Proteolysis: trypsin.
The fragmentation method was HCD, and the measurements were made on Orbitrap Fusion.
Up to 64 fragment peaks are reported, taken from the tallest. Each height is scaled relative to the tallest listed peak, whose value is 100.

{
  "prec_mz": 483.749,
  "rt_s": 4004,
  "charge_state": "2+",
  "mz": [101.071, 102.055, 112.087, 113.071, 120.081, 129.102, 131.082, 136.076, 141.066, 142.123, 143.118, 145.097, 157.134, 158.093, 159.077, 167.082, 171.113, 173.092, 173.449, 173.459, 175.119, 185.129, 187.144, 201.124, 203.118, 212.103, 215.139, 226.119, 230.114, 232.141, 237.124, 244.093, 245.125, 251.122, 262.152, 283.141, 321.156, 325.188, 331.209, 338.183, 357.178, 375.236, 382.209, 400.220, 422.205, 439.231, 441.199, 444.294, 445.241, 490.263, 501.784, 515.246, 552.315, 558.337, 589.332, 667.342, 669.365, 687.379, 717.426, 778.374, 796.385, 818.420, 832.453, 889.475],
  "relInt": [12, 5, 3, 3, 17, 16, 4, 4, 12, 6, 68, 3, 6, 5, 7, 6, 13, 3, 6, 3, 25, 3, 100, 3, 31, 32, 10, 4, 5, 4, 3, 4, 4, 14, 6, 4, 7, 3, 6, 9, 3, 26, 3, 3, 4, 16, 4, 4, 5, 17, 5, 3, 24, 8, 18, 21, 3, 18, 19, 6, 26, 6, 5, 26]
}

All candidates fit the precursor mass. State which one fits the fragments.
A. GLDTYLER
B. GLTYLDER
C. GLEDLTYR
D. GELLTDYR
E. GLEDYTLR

Answer: C
Ion matches (b and y): 3 for A, 3 for B, 7 for C, 3 for D and 5 for E.

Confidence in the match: 99%
Marked peaks: 102.055 is Imm-E | 112.087 is Imm-R-NH3 | 136.076 is Imm-Y | 143.118 is a(2) | 158.093 is y(1)-NH3 | 171.113 is b(2) | 175.119 is y(1) | 321.156 is y(2)-NH3 | 338.183 is y(2) | 422.205 is y(3)-NH3 | 439.231 is y(3) | 552.315 is y(4) | 667.342 is y(5) | 778.374 is y(6)-H2O | 796.385 is y(6)
Probably mixed in: TLGTALGDKVDISR [z=3] - 215.139 is b(2) | 262.152 is y(2) | 375.236 is y(3) | 490.263 is y(4) | 589.332 is y(5) | 717.426 is y(6) | 832.453 is y(7) | 889.475 is y(8)